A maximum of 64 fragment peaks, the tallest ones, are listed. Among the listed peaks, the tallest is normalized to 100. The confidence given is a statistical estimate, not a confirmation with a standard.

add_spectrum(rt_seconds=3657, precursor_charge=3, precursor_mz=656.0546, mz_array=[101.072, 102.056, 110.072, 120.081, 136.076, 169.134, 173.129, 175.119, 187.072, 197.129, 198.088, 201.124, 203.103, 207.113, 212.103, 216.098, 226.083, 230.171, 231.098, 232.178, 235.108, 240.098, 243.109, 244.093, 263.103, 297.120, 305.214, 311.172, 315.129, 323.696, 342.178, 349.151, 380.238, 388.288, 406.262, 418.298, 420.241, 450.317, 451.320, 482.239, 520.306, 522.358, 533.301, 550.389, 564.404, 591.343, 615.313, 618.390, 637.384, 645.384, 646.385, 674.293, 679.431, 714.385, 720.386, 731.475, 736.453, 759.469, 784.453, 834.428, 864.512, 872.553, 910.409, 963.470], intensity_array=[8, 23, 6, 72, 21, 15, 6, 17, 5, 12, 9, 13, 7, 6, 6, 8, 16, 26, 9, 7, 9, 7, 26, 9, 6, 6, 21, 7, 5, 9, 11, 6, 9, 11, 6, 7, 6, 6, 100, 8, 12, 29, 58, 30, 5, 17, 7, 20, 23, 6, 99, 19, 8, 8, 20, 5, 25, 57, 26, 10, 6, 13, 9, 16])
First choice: [+304.2071]-GGNILLTEQGEVK[+304.2071]
Confidence: very high, 99%
Monoisotopic mass: 1965.1392 Da; Precursor mass error: +1.4 ppm; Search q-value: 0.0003; Measured neutral mass: 1965.142 Da; Order not shown by the fragments: G1-N3, T7-E8
Identified fragments:
451.320	y1
646.385	b4
533.301	b3
759.469	b5
550.389	y2
736.453	y4
102.056	imm(E)
305.214	intact tag
618.390	a4
872.553	b6
679.431	y3
101.072	imm(Q)
297.120	internal-EQG-H2O
864.512	y5
731.475	a5
315.129	internal-EQG

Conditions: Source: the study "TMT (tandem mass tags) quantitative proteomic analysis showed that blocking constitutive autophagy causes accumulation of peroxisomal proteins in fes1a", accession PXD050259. Species of origin: Arabidopsis thaliana. Digestion enzyme: trypsin. Fragmentation was carried out by HCD, with Q Exactive HF as the instrument.